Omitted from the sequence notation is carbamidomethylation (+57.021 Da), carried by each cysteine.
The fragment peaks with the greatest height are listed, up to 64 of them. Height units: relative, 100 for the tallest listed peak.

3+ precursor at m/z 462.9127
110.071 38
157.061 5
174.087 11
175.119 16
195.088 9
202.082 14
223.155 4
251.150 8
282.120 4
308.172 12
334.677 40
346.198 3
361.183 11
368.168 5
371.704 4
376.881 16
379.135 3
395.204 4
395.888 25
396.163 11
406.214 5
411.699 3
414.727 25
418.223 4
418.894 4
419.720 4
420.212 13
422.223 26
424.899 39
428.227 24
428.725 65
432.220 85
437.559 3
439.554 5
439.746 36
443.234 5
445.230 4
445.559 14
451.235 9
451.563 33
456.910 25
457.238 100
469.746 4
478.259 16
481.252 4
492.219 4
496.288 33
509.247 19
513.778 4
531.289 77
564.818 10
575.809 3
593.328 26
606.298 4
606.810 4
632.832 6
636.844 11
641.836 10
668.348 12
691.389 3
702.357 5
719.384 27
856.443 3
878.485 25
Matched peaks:
110.071 Imm-H
174.087 a2
175.119 y1
195.088 internal-GH
202.082 b2
223.155 internal-HL-CO
251.150 internal-HL
282.120 internal-SGH
308.172 internal-GHL
334.677 y6^2+
361.183 y3
368.168 a4
376.881 y10^3+
379.135 b4-NH3
395.204 internal-SGHL
395.888 y11^3+
396.163 b4
419.720 b8-H2O^2+
420.212 b8-NH3^2+
424.899 y12^3+
428.725 b8^2+
432.220 y4
439.746 y8^2+
456.910 p-H2O^3+
457.238 p-NH3^3+
469.746 b9-NH3^2+
478.259 b9^2+
481.252 a5
492.219 b5-NH3
496.288 y9^2+
509.247 b5
513.778 b10^2+
531.289 y5
564.818 y10^2+
593.328 y11^2+
606.298 b6
606.810 b12^2+
636.844 y12^2+
668.348 y6
691.389 a7
702.357 b7-NH3
719.384 b7
856.443 b8
878.485 y8
Likeliest peptide: NSGHLPIHVAADR
P(correct): 99%
Chemical formula: C59H95N21O18 | Calculated mass: 1385.7164 Da | Matched intensity: 82% | Bonds covered: 11 of 12

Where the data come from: Experimental condition: run type: standard. Peptide fragmentation: HCD. The sample consists of synthetic peptides.